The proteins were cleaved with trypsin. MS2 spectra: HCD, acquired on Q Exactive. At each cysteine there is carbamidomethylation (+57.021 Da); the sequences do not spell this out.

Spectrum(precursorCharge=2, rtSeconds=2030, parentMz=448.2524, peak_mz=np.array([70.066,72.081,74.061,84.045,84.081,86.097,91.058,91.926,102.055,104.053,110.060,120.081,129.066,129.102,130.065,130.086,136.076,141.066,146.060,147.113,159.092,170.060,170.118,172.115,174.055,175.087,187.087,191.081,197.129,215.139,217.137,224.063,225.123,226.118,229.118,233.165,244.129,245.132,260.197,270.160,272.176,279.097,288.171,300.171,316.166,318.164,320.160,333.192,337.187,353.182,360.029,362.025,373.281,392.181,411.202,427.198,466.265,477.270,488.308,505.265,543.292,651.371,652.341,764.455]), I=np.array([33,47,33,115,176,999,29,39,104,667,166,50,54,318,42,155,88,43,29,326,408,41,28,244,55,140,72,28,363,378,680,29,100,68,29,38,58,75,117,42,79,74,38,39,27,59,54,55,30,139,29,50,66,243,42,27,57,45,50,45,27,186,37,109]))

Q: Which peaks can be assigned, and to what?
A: 147.11: y1 +K, 260.20: y2 +L, 373.28: y3 +L, 488.31: y4 +D, 651.37: y5 +Y, 764.46: y6 +L, 245.13: b2 +ML, 129.10: y1-H2O, 130.09: y1-NH3, 217.14: a2, 229.12: internal-DL, 279.10: internal-YD, 392.18: internal-LYD, 505.27: internal-LYDL, 84.08: imm. K-NH3, 86.10: imm. L/I, 104.05: imm. M, 136.08: imm. Y

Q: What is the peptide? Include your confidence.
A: MLYDLLK - 99%

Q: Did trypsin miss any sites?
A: No missed sites.

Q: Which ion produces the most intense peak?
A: Peak m/z 86.097 -> imm. L/I: the immonium ion of leucine or isoleucine.

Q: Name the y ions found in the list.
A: y1, y2, y3, y4, y5 and y6.